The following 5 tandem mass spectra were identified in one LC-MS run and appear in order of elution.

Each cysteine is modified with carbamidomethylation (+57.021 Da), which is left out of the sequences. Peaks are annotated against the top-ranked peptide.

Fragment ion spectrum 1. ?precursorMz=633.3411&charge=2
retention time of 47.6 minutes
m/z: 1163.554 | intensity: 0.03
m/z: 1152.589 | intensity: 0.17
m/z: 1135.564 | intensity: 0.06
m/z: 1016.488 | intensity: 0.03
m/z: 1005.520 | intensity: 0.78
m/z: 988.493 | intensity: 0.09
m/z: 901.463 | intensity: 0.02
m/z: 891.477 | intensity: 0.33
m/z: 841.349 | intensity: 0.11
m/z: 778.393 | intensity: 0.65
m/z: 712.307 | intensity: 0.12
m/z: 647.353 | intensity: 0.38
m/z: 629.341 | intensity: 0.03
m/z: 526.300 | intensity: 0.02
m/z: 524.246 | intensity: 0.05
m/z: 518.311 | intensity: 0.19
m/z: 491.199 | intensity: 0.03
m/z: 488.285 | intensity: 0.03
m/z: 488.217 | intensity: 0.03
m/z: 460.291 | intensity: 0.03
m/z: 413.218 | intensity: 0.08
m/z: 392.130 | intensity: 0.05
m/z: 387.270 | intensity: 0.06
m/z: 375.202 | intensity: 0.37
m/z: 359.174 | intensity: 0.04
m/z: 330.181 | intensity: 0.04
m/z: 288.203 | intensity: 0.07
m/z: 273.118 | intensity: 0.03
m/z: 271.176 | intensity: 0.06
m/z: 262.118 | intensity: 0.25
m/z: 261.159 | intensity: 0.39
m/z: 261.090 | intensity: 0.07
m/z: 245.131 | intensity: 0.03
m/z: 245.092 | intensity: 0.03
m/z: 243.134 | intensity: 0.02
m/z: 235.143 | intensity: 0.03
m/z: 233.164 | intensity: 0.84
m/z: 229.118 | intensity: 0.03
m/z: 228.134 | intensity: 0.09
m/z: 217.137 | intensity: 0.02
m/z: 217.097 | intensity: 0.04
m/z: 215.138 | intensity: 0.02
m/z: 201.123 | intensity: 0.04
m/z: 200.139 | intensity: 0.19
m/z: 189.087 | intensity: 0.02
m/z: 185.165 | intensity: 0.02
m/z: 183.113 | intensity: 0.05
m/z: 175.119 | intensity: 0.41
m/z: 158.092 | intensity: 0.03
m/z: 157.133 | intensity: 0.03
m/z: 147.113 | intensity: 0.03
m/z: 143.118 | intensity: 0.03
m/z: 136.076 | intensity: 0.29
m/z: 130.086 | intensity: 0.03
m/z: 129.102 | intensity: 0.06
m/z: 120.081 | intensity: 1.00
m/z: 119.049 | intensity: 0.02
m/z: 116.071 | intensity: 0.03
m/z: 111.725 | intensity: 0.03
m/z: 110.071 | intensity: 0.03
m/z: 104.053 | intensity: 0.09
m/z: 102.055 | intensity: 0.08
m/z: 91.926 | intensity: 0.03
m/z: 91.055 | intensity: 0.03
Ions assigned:
175.12	y1 +R
288.20	y2 +I
387.27	y3 +V
518.31	y4 +M
647.35	y5 +E
778.39	y6 +M
891.48	y7 +L
1005.52	y8 +N
1152.59	y9 +F
261.16	b2 +IF
375.20	b3 +N
488.29	b4 +L
158.09	y1-NH3
271.18	y2-NH3
629.34	y5-H2O
988.49	y8-NH3
1135.56	y9-NH3
233.16	a2
460.29	a4
200.14	NL-CO internal
217.14	LM-CO internal
228.13	NL internal
245.13	LM internal
261.09	ME internal
262.12	FN internal
359.17	NLM internal
392.13	MEM internal
488.22	NLME internal
491.20	MEMV internal
102.06	imm(E)
104.05	imm(M)
120.08	imm(F)
Interpretation: IFNLMEMVIR (almost certain, 99%)

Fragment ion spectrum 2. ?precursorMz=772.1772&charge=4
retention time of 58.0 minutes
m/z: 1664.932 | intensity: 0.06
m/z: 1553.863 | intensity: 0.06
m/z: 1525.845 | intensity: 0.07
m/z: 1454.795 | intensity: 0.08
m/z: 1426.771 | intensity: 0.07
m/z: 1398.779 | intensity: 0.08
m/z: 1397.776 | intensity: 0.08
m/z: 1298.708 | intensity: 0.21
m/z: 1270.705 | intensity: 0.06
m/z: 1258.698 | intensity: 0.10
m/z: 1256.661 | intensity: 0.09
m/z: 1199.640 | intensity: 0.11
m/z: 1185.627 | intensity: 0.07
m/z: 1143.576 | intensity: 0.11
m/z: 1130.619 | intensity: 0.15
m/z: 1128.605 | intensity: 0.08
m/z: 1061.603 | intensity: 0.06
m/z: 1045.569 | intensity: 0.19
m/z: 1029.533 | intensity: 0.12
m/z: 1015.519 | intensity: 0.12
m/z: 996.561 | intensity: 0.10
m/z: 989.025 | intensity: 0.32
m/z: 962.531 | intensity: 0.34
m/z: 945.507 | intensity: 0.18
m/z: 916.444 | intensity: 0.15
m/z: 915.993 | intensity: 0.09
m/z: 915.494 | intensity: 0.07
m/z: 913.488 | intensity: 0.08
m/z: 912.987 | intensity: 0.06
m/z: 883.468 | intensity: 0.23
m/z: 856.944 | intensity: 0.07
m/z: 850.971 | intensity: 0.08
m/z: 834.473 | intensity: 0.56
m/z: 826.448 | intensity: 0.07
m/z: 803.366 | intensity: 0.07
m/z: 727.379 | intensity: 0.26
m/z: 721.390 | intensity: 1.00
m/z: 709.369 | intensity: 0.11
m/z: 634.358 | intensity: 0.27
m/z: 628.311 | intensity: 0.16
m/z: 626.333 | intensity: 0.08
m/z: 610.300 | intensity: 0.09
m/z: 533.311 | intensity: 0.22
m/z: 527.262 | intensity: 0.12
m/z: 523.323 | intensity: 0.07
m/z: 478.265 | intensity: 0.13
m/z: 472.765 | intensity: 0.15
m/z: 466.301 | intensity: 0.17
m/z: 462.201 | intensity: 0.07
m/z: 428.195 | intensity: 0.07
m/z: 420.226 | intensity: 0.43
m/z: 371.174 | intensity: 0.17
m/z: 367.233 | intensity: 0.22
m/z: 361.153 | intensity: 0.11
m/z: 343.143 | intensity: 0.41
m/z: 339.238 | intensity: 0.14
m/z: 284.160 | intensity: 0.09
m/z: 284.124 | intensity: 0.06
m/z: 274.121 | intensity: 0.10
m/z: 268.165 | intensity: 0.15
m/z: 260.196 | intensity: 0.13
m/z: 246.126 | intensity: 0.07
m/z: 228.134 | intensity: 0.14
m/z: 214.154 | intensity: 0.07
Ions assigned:
260.20	y2 +LK
420.23	y3 +C
533.31	y4 +L
634.36	y5 +T
721.39	y6 +S
834.47	y7 +I
962.53	y8 +Q
1061.60	y9 +V
850.97	y15^2+
915.49	y16^2+ +E
989.03	y17^2+ +F
1045.57	y18^2+ +I
1130.62	y20^2+ +GI
361.15	b3 +VTC
628.31	b6 +PIG
727.38	b7 +V
826.45	b8 +V
883.47	b9 +G
996.56	b10 +I
945.51	y8-NH3
472.77	y8-H2O^2+
343.14	b3-H2O
610.30	b6-H2O
709.37	b7-H2O
228.13	VQ internal
246.13	LC-CO internal
268.17	PIG internal
274.12	LC internal
284.12	PDA internal
367.23	PIGV internal
371.17	CPI internal
428.20	CPIG internal
462.20	STLC internal
466.30	PIGVV internal
523.32	PIGVVG internal
915.99	y16^2+ isotope
Interpretation: VTCPIGVVGIIFESRPDALVQISTLCLK (almost certain, 99%)

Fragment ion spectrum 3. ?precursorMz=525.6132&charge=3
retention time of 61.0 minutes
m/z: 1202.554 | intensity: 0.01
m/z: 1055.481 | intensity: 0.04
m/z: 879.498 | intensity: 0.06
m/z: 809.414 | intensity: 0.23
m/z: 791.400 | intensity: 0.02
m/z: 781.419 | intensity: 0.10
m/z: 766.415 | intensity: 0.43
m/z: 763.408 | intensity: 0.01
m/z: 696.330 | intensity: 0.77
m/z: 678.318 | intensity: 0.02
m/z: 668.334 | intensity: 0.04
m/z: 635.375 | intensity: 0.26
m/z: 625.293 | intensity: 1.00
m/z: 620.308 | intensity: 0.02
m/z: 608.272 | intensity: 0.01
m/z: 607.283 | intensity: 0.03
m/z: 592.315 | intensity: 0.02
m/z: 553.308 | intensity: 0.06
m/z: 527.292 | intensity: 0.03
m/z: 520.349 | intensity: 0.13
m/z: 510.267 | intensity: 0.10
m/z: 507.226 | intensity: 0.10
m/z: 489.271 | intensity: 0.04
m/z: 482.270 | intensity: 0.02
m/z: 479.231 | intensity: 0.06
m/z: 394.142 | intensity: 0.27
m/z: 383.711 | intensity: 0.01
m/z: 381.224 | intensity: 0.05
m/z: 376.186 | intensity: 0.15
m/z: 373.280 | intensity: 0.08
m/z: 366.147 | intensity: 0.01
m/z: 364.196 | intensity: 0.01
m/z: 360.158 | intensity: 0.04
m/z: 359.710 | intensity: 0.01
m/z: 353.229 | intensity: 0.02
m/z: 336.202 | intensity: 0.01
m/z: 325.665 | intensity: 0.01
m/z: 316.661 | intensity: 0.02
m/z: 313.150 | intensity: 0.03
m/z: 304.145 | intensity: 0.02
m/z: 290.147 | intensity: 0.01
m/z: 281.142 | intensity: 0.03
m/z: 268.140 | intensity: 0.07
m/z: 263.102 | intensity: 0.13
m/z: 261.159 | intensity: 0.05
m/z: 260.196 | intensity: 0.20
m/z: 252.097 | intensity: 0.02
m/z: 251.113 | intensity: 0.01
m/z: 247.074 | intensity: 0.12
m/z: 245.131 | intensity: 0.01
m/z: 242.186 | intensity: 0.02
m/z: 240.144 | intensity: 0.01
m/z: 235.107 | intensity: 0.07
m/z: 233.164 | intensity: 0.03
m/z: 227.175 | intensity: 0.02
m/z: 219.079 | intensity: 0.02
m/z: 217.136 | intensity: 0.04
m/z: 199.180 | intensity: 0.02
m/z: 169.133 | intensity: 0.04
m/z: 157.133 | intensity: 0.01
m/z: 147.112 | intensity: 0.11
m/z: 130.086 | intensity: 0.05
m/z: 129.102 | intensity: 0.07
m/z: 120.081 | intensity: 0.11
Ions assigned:
147.11	y1 +K
260.20	y2 +L
373.28	y3 +L
520.35	y4 +F
635.38	y5 +D
766.42	y6 +M
383.71	y6^2+
879.50	y7 +L
268.14	b2 +(pyro)-QR
381.22	b3 +I
510.27	b4 +E
625.29	b5 +D
313.15	b5^2+
696.33	b6 +A
809.41	b7 +L
1055.48	b9 +MD
1202.55	b10 +F
129.10	y1-H2O
130.09	y1-NH3
242.19	y2-H2O
251.11	b2-NH3
364.20	b3-NH3
607.28	b5-H2O
608.27	b5-NH3
304.15	b5-H2O^2+
678.32	b6-H2O
791.40	b7-H2O
240.14	a2
353.23	a3
482.27	a4
668.33	a6
781.42	a7
199.18	LL-CO internal
217.14	LM-CO internal
219.08	MD-CO internal
227.18	LL internal
233.16	FL-CO internal
235.11	DF-CO internal
245.13	LM internal
247.07	MD internal
261.16	FL internal
263.10	DF internal
360.16	LMD internal
376.19	DFL internal
394.14	MDF internal
489.27	DFLL internal
507.23	LMDF internal
120.08	imm(F)
Interpretation: (pyro)-QRIEDALMDFLLK (almost certain, 99%)

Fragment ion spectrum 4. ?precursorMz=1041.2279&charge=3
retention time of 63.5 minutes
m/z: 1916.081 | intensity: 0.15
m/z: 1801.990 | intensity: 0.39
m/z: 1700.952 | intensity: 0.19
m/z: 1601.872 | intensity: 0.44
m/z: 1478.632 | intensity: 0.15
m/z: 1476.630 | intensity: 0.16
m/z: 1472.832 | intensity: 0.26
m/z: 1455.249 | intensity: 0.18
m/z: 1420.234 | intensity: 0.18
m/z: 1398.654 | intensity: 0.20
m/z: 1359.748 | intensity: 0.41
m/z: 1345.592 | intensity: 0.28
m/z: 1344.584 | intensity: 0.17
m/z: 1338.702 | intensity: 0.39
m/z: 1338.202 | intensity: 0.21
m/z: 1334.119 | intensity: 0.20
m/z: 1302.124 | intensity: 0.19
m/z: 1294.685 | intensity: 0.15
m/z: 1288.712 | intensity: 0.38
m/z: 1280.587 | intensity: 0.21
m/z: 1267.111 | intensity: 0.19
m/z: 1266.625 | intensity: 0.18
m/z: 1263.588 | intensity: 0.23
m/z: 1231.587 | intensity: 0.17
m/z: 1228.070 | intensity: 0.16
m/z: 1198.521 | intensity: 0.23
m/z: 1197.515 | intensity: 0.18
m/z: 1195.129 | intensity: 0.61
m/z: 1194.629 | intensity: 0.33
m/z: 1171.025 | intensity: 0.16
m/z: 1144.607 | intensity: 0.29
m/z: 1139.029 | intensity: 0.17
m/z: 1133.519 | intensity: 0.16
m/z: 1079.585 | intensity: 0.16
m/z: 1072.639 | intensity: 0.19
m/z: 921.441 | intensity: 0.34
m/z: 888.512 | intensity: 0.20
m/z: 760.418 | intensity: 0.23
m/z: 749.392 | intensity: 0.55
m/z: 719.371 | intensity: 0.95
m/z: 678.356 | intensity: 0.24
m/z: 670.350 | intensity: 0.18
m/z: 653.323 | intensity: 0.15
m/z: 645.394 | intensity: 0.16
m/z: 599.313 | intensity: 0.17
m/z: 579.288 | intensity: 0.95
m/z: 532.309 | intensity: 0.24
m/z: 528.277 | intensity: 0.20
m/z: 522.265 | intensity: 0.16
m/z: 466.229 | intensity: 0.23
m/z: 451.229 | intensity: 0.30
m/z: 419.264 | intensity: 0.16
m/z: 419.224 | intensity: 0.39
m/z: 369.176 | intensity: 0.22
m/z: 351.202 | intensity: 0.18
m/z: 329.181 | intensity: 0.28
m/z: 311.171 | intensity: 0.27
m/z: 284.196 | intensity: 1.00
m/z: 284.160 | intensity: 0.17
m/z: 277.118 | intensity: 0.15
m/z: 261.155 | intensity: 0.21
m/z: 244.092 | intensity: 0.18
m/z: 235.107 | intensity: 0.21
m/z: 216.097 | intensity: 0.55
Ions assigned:
261.16	y2 +NK
419.22	y4 +SA
532.31	y5 +L
645.39	y6 +I
760.42	y7 +D
888.51	y8 +K
1072.64	y10 +AL
1288.71	y12 +SE
1359.75	y13 +A
1472.83	y14 +L
1601.87	y15 +E
1700.95	y16 +V
1801.99	y17 +T
1079.59	y20^2+ +NEI
1194.63	y22^2+ +TE
1294.69	y24^2+ +SL
1338.20	y25^2+ +S
1455.25	y27^2+ +AY
284.20	b3 +VIA
1195.13	y22^2+ isotope
1338.70	y25^2+ isotope
Interpretation: VIAYSSLTENEITVELASEALKDILSANK (highly likely, 90%)

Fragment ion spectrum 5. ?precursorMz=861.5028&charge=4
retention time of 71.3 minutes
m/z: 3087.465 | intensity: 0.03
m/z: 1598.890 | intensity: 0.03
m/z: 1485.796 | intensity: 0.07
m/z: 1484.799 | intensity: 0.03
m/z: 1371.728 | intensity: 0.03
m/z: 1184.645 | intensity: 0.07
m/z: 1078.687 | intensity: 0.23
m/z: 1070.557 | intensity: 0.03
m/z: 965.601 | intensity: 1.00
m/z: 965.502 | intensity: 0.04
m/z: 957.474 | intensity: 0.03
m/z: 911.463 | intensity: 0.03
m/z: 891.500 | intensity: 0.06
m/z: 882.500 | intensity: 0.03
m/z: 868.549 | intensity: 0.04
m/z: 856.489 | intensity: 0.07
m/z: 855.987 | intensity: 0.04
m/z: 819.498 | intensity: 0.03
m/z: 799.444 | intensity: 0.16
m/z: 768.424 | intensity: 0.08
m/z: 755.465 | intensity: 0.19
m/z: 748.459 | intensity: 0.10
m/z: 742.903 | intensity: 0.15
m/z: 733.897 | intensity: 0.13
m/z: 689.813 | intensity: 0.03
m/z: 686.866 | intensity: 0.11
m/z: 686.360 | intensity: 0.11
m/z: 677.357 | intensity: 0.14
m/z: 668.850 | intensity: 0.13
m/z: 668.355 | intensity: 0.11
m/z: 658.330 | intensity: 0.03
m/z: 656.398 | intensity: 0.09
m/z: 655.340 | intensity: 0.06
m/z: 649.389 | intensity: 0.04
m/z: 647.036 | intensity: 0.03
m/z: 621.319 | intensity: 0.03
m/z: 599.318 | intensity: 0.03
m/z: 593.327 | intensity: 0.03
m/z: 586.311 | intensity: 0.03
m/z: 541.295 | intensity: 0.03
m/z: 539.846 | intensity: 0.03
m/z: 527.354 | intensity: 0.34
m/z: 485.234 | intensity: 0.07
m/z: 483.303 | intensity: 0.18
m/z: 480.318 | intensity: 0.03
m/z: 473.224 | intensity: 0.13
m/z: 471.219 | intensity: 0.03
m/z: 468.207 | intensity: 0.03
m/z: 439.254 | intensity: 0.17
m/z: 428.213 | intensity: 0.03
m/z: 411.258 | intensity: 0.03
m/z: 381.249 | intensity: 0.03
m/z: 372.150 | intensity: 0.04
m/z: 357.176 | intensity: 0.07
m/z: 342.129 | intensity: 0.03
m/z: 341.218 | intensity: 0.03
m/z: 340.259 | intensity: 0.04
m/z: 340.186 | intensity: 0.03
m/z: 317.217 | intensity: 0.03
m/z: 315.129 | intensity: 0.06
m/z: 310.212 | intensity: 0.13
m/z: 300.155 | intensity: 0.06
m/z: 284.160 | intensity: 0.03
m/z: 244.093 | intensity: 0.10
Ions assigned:
317.22	y3 +VAK
527.35	y5 +PL
656.40	y6 +E
755.47	y7 +V
868.55	y8 +I
965.60	y9 +P
483.30	y9^2+
1078.69	y10 +L
539.85	y10^2+
340.26	b3 +LLI
1070.56	b10
1371.73	b13 +LST
686.36	b13^2+
1484.80	b14 +L
742.90	b14^2+
799.44	b15^2+ +I
855.99	b16^2+ +L
891.50	b17^2+ +A
677.36	b13-H2O^2+
733.90	b14-H2O^2+
882.50	b17-H2O^2+
244.09	EN internal
300.16	IGE internal
310.21	PIV internal
315.13	AEN internal
340.19	EPL internal
341.22	NIL internal
357.18	ENI internal
372.15	GAEN internal
381.25	PLVA internal
428.21	AENI internal
439.25	PIVE internal
649.39	PIVEPL internal
686.87	b13^2+ isotope
856.49	b16^2+ isotope
Interpretation: LLIGEDKGPM(ox)LSTLILAVGAENILPIVEPLVAK (highly likely, 90%)

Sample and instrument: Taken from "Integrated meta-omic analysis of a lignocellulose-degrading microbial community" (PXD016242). Cells separated from substrate by centrifugation, bead-beating lysis, SDS-PAGE with each lane cut into 16 slices, in-gel trypsin digestion, C18 desalting; nanoLC-MS/MS on Q Exactive, 90 min gradient, data-dependent top-10, label-free quantification. Sample conditions: organism: SEM1b microbial consortium (Ruminiclostridium thermocellum, Coprothermobacter proteolyticus, Methanothermobacter thermautotrophicus and others); material: cells from culture; medium: spruce cellulose medium; time: 18 h. The peptides come from proteins digested with trypsin. Acquired on Q Exactive with HCD.